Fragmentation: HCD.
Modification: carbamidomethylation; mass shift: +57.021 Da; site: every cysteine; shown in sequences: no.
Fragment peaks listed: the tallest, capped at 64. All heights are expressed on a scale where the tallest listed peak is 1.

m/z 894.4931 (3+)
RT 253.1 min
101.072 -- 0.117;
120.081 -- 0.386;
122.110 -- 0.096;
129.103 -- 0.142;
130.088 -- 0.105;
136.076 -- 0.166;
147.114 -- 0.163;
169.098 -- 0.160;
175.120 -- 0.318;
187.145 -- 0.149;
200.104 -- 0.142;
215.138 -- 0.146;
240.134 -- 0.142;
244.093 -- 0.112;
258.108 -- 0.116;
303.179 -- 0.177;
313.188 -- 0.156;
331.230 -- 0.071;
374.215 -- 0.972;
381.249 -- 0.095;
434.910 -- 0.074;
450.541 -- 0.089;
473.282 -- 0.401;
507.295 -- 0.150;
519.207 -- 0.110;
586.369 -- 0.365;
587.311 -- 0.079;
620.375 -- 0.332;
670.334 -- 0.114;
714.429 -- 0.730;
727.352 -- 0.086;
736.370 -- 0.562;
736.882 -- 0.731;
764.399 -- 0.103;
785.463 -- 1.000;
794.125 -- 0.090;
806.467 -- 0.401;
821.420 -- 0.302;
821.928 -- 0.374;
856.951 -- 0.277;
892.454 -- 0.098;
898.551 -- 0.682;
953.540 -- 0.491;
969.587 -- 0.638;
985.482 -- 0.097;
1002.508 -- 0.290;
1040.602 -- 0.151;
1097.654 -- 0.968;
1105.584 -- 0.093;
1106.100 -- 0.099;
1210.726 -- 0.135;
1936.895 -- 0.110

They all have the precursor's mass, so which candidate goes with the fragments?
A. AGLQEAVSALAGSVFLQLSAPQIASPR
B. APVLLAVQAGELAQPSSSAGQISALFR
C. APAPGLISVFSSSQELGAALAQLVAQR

C = APAPGLISVFSSSQELGAALAQLVAQR. Number of matched b and y ions: 1 for A, 3 for B and 17 for C.

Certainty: 99%
Labelled peaks: 101.07 -> imm(Q); 120.08 -> imm(F); 169.10 -> b2; 175.12 -> y1; 200.10 -> internal AQ; 240.13 -> b3; 258.11 -> internal QE; 303.18 -> y2; 313.19 -> internal LAQ; 374.22 -> y3; 381.25 -> internal PGLI; 473.28 -> y4; 507.30 -> b6; 586.37 -> y5; 620.38 -> b7; 714.43 -> y6; 785.46 -> y7; 806.47 -> b9; 898.55 -> y8; 953.54 -> b10; 969.59 -> y9; 1097.65 -> y11; 1210.73 -> y12